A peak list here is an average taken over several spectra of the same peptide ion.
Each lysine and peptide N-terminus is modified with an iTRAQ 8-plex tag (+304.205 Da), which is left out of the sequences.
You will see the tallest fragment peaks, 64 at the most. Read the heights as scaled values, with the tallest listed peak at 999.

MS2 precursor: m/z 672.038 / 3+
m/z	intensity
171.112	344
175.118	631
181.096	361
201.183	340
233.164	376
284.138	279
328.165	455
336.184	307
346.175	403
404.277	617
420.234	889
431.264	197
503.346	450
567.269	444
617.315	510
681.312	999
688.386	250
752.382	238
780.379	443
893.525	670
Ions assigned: 175.118 -> y1, 328.165 -> internal PTF-H2O, 346.175 -> internal PTF, 420.234 -> b1, 567.269 -> b2, 617.315 -> b3-CH4SO, 681.312 -> b3, 752.382 -> a4, 780.379 -> b4, 893.525 -> y7
Interpretation: DM[Oxidation]NVIEVPTFLFIR
Probability: 0.90
Modified residues: oxidation on M2; Monoisotopic mass: 2013.0912 Da; Cleavages seen: 6 of 13; Protein match: Thioredoxin-like protein CDSP32, chloroplastic (CDSP32, Q9SGS4); Order not shown by the fragments: I5-V7, P8-I13

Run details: Biological source: Arabidopsis thaliana. MS/MS fragmentation: HCD.